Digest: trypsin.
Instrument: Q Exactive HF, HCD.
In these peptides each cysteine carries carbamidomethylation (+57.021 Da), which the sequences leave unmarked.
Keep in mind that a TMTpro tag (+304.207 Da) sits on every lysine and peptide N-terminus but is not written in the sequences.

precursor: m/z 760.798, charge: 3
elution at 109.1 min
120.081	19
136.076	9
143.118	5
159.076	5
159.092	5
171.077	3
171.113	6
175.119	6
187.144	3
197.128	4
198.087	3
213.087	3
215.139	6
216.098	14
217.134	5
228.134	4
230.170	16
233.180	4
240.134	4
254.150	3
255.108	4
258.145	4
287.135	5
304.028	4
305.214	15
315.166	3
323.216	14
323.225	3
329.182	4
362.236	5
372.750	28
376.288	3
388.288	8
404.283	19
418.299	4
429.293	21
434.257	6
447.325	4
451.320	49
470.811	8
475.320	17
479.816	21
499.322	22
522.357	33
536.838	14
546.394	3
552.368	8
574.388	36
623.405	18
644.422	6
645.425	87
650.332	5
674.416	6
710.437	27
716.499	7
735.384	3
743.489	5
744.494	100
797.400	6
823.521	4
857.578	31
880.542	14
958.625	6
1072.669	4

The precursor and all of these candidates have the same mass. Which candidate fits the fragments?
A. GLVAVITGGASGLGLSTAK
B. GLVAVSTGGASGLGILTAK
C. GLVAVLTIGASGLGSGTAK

Candidate A. For the b and y ions, the match counts are 14 for A, 8 for B and 10 for C.

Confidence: 99%
Fragment annotation: [(451.320, "y1 +K"), (522.357, "y2 +A"), (623.405, "y3 +T"), (710.437, "y4 +S"), (823.521, "y5 +L"), (880.542, "y6 +G"), (362.236, "b1 +G"), (475.320, "b2 +L"), (574.388, "b3 +V"), (645.425, "b4 +A"), (744.494, "b5 +V"), (857.578, "b6 +I"), (958.625, "b7 +T"), (1072.669, "b9 +GG"), (447.325, "a2"), (546.394, "a3"), (716.499, "a5"), (143.118, "internal VA-CO"), (159.076, "internal TG"), (171.113, "internal VA"), (187.144, "internal IT-CO"), (197.128, "internal IT-H2O"), (198.087, "internal TGG-H2O"), (215.139, "internal IT"), (216.098, "internal TGG"), (228.134, "internal GLG"), (240.134, "internal SGL-H2O"), (258.145, "internal SGL"), (287.135, "internal TGGA"), (315.166, "internal SGLG"), (329.182, "internal ITGG"), (305.214, "cleaved tag")]